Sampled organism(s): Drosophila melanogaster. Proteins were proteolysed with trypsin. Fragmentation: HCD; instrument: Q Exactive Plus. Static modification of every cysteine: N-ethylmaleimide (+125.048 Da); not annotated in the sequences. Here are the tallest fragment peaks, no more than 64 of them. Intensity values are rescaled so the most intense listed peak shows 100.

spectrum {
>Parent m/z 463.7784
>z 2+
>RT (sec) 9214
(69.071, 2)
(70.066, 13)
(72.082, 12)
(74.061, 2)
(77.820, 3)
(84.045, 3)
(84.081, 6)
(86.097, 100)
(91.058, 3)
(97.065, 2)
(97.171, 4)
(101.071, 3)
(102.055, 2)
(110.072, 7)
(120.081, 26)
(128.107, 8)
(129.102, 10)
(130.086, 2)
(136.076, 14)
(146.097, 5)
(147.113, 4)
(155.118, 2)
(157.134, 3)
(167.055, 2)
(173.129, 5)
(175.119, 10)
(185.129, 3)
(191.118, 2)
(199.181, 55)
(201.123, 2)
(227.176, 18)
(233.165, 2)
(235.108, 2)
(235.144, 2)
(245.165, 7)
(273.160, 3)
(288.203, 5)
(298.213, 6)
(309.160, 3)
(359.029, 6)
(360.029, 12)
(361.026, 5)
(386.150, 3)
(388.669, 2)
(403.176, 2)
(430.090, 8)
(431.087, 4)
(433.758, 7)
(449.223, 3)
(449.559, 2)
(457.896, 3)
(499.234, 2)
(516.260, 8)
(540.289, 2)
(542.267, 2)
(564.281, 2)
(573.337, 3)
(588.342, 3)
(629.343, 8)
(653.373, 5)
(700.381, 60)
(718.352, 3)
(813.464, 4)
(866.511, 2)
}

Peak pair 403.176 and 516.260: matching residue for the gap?
Observed 113.084, residue mass 113.084, matched to leucine or isoleucine (L/I).

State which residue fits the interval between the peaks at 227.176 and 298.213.
Here the gap is 71.037, a match for alanine (A) with its residue mass of 71.037.

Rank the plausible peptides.
LIAILCR
How sure: 98%

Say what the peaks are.
175.12 [y(1)], 403.18 [y(2)], 516.26 [y(3)], 629.34 [y(4)], 700.38 [y(5)], 813.46 [y(6)], 227.18 [b(2)], 298.21 [b(3)], 386.15 [y(2)-NH3], 499.23 [y(3)-NH3], 199.18 [a(2)], 157.13 [IA-CO internal], 185.13 [IA internal], 86.10 [immonium L/I]

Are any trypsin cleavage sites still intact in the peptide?
None.

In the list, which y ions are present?
y1, y2, y3, y4, y5 and y6.

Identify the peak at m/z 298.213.
The signal at m/z 298.213 is annotated b(3): the first 3 residues (LIA), charge 1+.

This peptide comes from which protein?
Aspartyl-tRNA synthetase, mitochondrial, isoform D (AspRS-m, M9PDL2), residues 996 to 1002; the same sequence is also encoded elsewhere (other genes: 1).